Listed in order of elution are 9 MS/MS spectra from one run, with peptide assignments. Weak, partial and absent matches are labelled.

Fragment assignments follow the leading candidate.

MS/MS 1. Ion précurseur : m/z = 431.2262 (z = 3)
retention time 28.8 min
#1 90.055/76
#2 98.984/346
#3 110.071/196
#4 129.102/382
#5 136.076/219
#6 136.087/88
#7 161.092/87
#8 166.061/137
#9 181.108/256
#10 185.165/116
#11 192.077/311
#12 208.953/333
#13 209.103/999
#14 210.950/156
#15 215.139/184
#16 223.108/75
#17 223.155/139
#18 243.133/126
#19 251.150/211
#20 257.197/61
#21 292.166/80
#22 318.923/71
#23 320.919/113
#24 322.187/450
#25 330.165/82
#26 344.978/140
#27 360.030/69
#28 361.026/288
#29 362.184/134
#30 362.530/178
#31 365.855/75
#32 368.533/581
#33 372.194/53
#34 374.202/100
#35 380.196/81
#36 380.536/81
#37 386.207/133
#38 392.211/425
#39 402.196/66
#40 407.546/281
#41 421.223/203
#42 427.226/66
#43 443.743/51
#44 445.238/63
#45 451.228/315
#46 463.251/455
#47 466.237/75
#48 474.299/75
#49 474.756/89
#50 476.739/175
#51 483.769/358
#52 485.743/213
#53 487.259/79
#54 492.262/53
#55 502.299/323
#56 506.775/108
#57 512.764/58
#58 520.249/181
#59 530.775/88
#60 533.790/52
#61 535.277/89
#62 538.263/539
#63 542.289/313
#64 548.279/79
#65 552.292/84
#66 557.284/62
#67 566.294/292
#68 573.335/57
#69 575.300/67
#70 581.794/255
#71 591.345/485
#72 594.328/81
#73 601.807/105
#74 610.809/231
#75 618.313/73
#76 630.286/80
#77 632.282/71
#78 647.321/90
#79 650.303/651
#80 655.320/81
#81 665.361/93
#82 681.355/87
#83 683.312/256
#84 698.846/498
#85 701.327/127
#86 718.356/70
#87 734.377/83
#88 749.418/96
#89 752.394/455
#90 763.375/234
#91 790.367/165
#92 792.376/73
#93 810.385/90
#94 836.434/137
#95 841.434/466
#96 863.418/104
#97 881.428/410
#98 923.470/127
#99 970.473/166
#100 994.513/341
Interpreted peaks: no ion series assigned
Interpretation: no reliable match
Neutral mass: 1290.657 Da

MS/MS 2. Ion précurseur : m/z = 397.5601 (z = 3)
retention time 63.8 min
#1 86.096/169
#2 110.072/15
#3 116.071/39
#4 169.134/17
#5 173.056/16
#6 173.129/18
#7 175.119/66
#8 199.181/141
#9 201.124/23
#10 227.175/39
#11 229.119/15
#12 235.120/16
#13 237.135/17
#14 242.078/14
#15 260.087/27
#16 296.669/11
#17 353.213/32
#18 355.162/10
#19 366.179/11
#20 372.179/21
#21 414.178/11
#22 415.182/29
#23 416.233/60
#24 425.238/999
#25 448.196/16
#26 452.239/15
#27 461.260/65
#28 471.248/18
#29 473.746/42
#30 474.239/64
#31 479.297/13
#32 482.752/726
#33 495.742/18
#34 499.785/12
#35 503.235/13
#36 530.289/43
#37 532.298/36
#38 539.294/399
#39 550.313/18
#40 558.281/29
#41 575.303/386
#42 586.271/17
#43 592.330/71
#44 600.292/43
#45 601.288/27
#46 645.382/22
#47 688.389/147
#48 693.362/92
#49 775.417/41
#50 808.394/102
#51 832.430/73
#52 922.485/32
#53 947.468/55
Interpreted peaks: 175.119 is y1+, 592.330 is y4+, 296.669 is y4++, 353.213 is y5++, 425.238 is y7++, 482.752 is y8++, 539.294 is y9++, 227.175 is b2+, 461.260 is y3-NH3+, 575.303 is y4-NH3+, 688.389 is y5-NH3+, 775.417 is y6-NH3+, 416.233 is y7-H2O++, 947.468 is y8-NH3+, 473.746 is y8-H2O++, 474.239 is y8-NH3++, 530.289 is y9-H2O++, 199.181 is a2+, 173.056 is int DG, 173.129 is int SI-CO, 201.124 is int SI, 229.119 is int LD, 242.078 is int DGS-H2O, 260.087 is int DGS, 86.096 is imm(L/I)
Interpretation: LLDGSINFRR [99%]
Modifications: none
Elemental formula: C52H87N17O15
Bond coverage: 6 of 9
Neutral mass: 1189.658 Da

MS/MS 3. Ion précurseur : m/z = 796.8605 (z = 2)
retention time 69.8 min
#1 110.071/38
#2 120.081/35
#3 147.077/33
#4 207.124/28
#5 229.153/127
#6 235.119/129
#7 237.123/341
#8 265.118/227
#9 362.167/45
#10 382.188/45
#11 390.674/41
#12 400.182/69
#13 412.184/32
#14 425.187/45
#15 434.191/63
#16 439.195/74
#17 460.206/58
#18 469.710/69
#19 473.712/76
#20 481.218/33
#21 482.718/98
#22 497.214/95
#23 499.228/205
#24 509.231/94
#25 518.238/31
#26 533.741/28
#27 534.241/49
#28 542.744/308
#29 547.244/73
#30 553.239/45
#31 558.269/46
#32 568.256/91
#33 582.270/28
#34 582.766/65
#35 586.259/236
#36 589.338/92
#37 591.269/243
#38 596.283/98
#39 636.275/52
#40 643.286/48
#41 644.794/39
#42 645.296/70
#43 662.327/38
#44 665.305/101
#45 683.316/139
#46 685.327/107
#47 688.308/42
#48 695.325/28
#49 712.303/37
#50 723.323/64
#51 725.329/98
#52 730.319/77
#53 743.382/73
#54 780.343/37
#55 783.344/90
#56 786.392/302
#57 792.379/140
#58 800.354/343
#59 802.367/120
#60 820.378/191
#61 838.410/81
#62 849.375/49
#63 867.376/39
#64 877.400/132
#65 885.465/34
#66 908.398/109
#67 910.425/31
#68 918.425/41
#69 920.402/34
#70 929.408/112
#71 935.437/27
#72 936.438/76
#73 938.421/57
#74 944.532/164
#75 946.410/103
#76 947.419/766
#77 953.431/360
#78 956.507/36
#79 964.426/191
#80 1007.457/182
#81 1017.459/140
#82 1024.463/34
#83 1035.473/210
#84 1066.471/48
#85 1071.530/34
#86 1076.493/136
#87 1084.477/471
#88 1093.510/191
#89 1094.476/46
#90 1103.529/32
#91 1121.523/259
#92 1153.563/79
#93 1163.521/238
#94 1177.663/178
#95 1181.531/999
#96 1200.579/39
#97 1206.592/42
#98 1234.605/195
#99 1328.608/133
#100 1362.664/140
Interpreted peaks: 147.077 is y1+, 362.167 is y4+, 499.228 is y5+, 586.259 is y6+, 685.327 is y7+, 800.354 is y8+, 947.419 is y9+, 1084.477 is y10+, 542.744 is y10++, 1181.531 is y11+, 591.269 is y11++, 1328.608 is y12+, 265.118 is b2+, 412.184 is b3+, 509.231 is b4+, 908.398 is b7+, 1007.457 is b8+, 1094.476 is b9+, 644.794 is b11++, 688.308 is b12++, 481.218 is y5-H2O+, 568.256 is y6-H2O+, 929.408 is y9-H2O+, 1066.471 is y10-H2O+, 533.741 is y10-H2O++, 534.241 is y10-NH3++, 1163.521 is y11-H2O+, 582.270 is y11-H2O++, 582.766 is y11-NH3++, 1076.493 is b9-H2O+, 237.123 is a2+, 207.124 is int PH-CO, 235.119 is int PH, 382.188 is int FPH, 439.195 is int DVSH, 497.214 is int PHFD, 596.283 is int PHFDV, 683.316 is int PHFDVS, 110.071 is imm(H), 120.081 is imm(F)
Interpretation: TYFPHFDVSHGSAQ [99%]
Modifications: none
Elemental formula: C73H97N19O22
Bond coverage: 12 of 13
Neutral mass: 1591.706 Da

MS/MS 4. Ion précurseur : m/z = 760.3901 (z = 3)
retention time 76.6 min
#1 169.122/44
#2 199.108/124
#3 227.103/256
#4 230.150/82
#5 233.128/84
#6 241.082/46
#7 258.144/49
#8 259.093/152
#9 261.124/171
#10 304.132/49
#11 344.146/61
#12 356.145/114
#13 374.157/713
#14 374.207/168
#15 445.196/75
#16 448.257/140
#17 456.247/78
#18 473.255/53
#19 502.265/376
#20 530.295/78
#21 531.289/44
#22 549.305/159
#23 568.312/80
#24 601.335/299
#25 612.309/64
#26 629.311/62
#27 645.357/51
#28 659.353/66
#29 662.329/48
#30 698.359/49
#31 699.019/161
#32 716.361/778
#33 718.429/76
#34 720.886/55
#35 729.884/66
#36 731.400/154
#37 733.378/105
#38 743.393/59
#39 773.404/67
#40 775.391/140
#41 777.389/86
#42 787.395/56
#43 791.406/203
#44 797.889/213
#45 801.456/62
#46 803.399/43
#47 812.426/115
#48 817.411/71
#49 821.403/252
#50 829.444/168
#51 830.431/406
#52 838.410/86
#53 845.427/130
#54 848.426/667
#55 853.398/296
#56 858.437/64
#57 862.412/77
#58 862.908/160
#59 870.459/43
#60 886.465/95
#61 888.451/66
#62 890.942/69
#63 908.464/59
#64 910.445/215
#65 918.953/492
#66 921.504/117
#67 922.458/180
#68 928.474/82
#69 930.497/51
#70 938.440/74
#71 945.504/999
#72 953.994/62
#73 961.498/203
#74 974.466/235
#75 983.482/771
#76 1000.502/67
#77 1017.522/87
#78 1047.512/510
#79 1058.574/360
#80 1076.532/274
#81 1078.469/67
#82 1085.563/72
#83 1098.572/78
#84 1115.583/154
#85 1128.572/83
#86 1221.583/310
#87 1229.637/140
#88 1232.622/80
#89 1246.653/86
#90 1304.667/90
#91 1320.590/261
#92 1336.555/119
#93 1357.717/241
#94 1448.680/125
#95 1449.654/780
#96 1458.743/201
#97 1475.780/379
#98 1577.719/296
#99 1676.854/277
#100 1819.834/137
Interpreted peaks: 374.157 is y3+, 445.196 is y4+, 821.403 is y7+, 922.458 is y8+, 1221.583 is y12+, 230.150 is b2+, 731.400 is b6+, 945.504 is b8+, 473.255 is b8++, 1058.574 is b9+, 1229.637 is b12+, 1357.717 is b13+, 1458.743 is b14+, 729.884 is b14++, 259.093 is y2-H2O+, 356.145 is y3-H2O+, 803.399 is y7-H2O+, 928.474 is b8-NH3+, 1098.572 is b10-NH3+, 549.305 is b10-H2O++, 720.886 is b14-H2O++, 374.207 is int PYI, 448.257 is int KTFA, 456.247 is int IQVD, 502.265 is int PYIQ, 601.335 is int PYIQV, 716.361 is int PYIQVD
Interpretation: TKPYIQVDIGGGQTKTFAPEE [90%]
Modifications: none
Elemental formula: C102H159N25O34
Bond coverage: 9 of 20
Neutral mass: 2278.148 Da

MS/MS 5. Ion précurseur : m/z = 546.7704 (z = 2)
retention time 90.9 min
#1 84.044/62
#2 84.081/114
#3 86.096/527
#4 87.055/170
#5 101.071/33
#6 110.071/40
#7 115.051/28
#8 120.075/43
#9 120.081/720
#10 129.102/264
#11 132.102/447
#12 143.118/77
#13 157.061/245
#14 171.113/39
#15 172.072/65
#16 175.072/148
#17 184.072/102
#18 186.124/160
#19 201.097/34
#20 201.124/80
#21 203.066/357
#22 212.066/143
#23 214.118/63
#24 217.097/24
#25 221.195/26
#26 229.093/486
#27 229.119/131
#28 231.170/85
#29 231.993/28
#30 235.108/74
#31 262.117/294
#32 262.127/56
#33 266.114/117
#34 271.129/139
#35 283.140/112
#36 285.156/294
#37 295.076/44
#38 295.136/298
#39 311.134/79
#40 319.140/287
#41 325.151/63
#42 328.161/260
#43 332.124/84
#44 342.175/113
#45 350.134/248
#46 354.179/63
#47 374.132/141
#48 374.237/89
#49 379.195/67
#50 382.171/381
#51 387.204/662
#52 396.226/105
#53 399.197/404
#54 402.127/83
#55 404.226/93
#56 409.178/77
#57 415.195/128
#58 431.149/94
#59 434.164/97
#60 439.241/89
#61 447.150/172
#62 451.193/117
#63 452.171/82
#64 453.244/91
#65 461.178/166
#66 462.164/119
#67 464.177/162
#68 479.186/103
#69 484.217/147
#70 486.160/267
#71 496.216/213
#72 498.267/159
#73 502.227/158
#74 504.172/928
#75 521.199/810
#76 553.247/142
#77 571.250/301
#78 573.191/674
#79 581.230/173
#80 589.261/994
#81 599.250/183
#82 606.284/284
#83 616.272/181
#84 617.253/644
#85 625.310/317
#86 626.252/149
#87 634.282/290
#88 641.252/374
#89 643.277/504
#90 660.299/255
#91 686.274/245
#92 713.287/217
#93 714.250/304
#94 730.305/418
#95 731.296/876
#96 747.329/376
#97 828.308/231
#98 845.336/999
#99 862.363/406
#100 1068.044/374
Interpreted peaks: 132.102 is y1+, 231.170 is y2+, 203.066 is b2+, 350.134 is b3+, 464.177 is b4+, 521.199 is b5+, 634.282 is b6+, 862.363 is b8+, 332.124 is b3-H2O+, 447.150 is b4-NH3+, 504.172 is b5-NH3+, 616.272 is b6-H2O+, 617.253 is b6-NH3+, 731.296 is b7-NH3+, 845.336 is b8-NH3+, 175.072 is a2+, 606.284 is a6+, 285.156 is int NGL, 319.140 is int FNG, 328.161 is int NNV, 342.175 is int LNN, 399.197 is int NGLN, 434.164 is int DFNG, 86.096 is imm(L/I), 87.055 is imm(N), 120.081 is imm(F)
Interpretation: SDFNGLNNVL [99%]
Modifications: none
Elemental formula: C47H73N13O17
Bond coverage: 7 of 9
Neutral mass: 1091.526 Da

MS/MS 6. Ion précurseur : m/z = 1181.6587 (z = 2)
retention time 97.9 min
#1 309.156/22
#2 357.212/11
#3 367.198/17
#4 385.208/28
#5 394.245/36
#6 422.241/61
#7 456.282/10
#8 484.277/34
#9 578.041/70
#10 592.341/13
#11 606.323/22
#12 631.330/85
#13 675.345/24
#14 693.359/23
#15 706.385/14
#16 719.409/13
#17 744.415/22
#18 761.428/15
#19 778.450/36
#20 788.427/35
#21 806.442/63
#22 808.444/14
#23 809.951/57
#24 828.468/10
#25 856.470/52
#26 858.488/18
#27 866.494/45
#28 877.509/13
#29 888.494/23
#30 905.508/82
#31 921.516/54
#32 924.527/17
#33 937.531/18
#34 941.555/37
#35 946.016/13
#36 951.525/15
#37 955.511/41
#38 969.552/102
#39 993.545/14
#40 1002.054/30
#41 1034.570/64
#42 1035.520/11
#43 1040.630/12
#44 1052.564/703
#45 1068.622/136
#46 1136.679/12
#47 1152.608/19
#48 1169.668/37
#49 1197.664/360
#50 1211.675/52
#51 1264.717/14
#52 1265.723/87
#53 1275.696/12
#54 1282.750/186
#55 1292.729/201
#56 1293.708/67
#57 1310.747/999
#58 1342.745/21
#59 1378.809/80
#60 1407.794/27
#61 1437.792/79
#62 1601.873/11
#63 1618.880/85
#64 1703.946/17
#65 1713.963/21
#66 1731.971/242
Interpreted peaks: 631.330 is y6+, 744.415 is y7+, 955.511 is y9+, 1052.564 is y10+, 719.409 is b6+, 856.470 is b7+, 969.552 is b8+, 1068.622 is b9+, 1197.664 is b10+, 1310.747 is b11+, 1407.794 is b12+, 809.951 is b14++, 1731.971 is b15+, 866.494 is b15++, 1002.054 is b18++, 1292.729 is b11-H2O+, 1601.873 is b14-NH3+, 1713.963 is b15-H2O+, 993.545 is b18-NH3++, 828.468 is a7+, 941.555 is a8+, 1040.630 is a9+, 1169.668 is a10+, 1282.750 is a11+, 309.156 is int PPN, 385.208 is int LPSS, 422.241 is int IPPN, 484.277 is int PSSLV, 606.323 is int PPNLPS
Interpretation: LYISKNHLVEIPPNLPSSLVE [99%]
Modifications: none
Elemental formula: C109H176N26O32
Bond coverage: 10 of 20
Neutral mass: 2361.303 Da

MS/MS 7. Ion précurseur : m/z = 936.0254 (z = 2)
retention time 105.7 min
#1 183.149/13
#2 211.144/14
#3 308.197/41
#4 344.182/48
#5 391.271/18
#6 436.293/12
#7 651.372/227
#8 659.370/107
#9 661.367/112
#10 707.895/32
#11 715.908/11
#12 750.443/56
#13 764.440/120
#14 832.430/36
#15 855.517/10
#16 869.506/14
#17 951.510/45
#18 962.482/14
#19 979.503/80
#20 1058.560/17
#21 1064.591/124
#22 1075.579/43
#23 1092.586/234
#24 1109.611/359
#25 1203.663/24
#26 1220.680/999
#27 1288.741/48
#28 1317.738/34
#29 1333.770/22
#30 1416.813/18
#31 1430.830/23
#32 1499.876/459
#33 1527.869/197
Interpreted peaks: 344.182 is y3+, 651.372 is y6+, 661.367 is b5+, 832.430 is b7+, 979.503 is b8+, 1092.586 is b9+, 1220.680 is b10+, 1317.738 is b11+, 659.370 is b11++, 707.895 is b12++, 1527.869 is b13+, 764.440 is b13++, 869.506 is b15++, 962.482 is b8-NH3+, 1203.663 is b10-NH3+, 951.510 is a8+, 1064.591 is a9+, 1499.876 is a13+, 183.149 is int PI-CO, 211.144 is int PI, 308.197 is int PPI, 436.293 is int LKPP
Interpretation: YLRLDGNFLKPPIPLD [99%]
Modifications: none
Elemental formula: C89H139N21O23
Bond coverage: 9 of 15
Neutral mass: 1870.036 Da

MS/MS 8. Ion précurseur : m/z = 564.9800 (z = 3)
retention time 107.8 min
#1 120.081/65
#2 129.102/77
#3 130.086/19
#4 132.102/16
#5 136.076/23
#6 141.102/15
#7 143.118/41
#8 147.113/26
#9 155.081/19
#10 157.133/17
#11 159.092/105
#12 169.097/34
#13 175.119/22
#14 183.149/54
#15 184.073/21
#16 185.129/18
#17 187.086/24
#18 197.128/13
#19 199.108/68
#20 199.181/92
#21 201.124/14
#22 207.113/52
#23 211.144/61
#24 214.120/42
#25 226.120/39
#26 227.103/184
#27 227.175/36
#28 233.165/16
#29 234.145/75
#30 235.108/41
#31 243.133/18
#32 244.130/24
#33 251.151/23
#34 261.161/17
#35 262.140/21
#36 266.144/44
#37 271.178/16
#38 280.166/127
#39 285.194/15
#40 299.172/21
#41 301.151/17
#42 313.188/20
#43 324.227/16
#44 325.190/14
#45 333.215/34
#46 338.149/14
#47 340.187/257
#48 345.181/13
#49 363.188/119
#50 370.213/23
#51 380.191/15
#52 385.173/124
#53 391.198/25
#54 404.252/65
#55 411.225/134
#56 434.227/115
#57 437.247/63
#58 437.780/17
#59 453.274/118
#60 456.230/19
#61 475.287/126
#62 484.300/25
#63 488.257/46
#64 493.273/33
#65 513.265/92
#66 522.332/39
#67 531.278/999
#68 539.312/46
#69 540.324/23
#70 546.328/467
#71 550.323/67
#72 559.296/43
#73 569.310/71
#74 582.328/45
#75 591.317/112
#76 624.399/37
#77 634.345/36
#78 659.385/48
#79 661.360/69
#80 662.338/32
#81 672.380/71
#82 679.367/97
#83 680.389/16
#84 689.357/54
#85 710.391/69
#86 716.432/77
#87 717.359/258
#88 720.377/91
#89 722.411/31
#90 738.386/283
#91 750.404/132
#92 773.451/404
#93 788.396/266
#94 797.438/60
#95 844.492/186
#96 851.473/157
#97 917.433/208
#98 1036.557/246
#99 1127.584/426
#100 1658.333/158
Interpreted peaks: 147.113 is y1+, 262.140 is y2+, 363.188 is y3+, 434.227 is y4+, 531.278 is y5+, 266.144 is y5++, 717.359 is y6+, 788.396 is y7+, 917.433 is y8+, 1127.584 is y10+, 227.175 is b2+, 324.227 is b3+, 453.274 is b4+, 129.102 is y1-H2O+, 130.086 is y1-NH3+, 244.130 is y2-H2O+, 345.181 is y3-H2O+, 513.265 is y5-H2O+, 199.181 is a2+, 559.296 is p-NH3+++, 340.187 is int LPE, 385.173 is int PATD, 411.225 is int PLEA, 550.323 is int PELPL, 679.367 is int PELPLE, 159.092 is imm(W)
Interpretation: ILPELPLEAWPATDK [99%]
Modifications: none
Elemental formula: C80H125N17O23
Bond coverage: 12 of 14
Neutral mass: 1691.918 Da

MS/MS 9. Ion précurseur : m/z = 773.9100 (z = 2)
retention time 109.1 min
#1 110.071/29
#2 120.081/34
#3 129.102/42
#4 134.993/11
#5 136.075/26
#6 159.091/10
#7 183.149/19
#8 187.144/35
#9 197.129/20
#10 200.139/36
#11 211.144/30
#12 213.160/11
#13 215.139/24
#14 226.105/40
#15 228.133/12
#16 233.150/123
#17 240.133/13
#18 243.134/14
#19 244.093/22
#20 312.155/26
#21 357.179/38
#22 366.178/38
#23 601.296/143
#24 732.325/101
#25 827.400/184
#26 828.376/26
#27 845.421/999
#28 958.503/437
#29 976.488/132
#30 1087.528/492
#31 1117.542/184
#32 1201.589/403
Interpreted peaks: 233.150 is y2+, 211.144 is b2+, 845.421 is b8+, 958.503 is b9+, 1087.528 is b10+, 1201.589 is b11+, 215.139 is y2-H2O+, 827.400 is b8-H2O+, 828.376 is b8-NH3+, 183.149 is a2+, 200.139 is int NL-CO, 228.133 is int NL, 243.134 is int LE, 244.093 is int EN, 357.179 is int NLE, 120.081 is imm(F)
Interpretation: IPQGTFSNLENLTL [85%]
Modifications: none
Elemental formula: C69H111N17O23
Bond coverage: 6 of 13
Neutral mass: 1545.805 Da

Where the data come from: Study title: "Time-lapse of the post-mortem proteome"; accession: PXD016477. Organism: Mus musculus. Dentaries cleaned, crushed, HCl-demineralised; pellet resuspended in ammonium bicarbonate/DTT/urea, trypsin digested; nano-LC C18 120 min gradient on Q Exactive, DDA top-10, label-free spectral counting. Enzyme: trypsin. Run on Q Exactive.